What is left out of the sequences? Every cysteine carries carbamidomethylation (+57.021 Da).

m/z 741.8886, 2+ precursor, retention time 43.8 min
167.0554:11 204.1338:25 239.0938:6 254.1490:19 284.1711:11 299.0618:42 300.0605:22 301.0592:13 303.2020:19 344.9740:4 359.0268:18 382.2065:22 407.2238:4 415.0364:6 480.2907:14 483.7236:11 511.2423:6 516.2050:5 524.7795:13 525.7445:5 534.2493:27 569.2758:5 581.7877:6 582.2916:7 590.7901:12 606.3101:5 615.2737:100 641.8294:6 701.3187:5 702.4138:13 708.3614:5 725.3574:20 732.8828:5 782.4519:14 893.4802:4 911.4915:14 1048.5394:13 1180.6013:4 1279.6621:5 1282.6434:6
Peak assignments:
| m/z | ion |
|---|---|
| 204.1338 | y2 +GK |
| 303.2020 | y3 +V |
| 782.4519 | y8 |
| 911.4915 | y9 +E |
| 524.7795 | y10²⁺ +H |
| 606.3101 | y11²⁺ +Y |
| 1282.6434 | y12 +A |
| 641.8294 | y12²⁺ |
| 701.3187 | b6 |
| 483.7236 | b9²⁺ +AGH |
| 534.2493 | b10²⁺ +T |
| 590.7901 | b11²⁺ +L |
| 893.4802 | y9-H2O |
| 254.1490 | b3-H2O |
| 581.7877 | b11-H2O²⁺ |
| 732.8828 | parent-H2O²⁺ |
| 582.2916 | b11-H2O²⁺ iso1 |
First choice: VTAYHEAGHTLVGK
Assignment confidence: 99%
PTMs: none | Molecular formula: C66H103N19O20 | Precursor error: -0.0 ppm | Backbone bonds with an ion: 9 of 13 | From protein: ATP-dependent zinc metalloprotease FtsH 1 (ftsH1, Q6MLS7) | Position in protein: 421-434 | Taxon: Bdellovibrio bacteriovorus | Observed mass: 1481.763 Da | Residues whose order the peaks leave open: V1-T2, A7-H9, G13-K14

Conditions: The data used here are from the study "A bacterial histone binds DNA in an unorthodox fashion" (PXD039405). Experimental condition: organism: Bdellovibrio bacteriovorus; material: cells; extract: whole cell extract; method: Q Exactive, HCD, 120 min gradient. Proteins were proteolysed with trypsin. Spectra were acquired by HCD fragmentation.